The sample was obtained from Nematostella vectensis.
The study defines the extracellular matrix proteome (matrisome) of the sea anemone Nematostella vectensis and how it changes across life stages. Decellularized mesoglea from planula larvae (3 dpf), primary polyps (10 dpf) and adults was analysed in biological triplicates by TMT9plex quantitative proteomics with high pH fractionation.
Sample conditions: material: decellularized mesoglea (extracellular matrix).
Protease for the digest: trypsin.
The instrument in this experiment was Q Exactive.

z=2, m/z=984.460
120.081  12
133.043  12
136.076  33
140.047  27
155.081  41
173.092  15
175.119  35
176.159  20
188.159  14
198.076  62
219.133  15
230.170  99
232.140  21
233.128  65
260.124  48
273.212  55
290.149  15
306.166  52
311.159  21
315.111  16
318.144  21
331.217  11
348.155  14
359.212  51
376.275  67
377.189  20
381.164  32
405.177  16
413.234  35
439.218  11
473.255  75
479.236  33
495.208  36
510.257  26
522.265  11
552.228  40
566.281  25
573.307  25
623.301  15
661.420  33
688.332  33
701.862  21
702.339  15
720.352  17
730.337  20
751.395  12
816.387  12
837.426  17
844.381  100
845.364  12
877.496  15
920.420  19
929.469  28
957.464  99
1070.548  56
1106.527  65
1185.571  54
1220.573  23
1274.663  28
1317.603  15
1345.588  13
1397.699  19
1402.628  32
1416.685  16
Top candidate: [TMT6plex]-C[Trioxidation]NGPVNPGDMALFAER (confidence 0.90)
Mods: a TMT 6/10/11-plex tag on the N-terminus and trioxidation on C1 | Formula: C79[13C]4H131N22[15N]O28S2 | Monoisotopic mass: 1966.9080 Da | Intensity explained: 26% | Bonds covered: 8 of 15 | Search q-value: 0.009 | Neutral mass: 1966.905 Da | Order not shown by the fragments: P4-V5, P7-D9, M10-L12, F13-E15
Peak identities:
m/z 844.381: b6-H2O
m/z 230.170: intact tag
m/z 1106.527: y10
m/z 552.228: b3
m/z 495.208: b2
m/z 175.119: y1
m/z 381.164: b1
m/z 1220.573: y11
m/z 730.337: b5-H2O
m/z 837.426: y7
m/z 1416.685: y13
m/z 348.155: int(FAE)
m/z 120.081: immonium F
m/z 845.364: b6-NH3
m/z 522.265: y4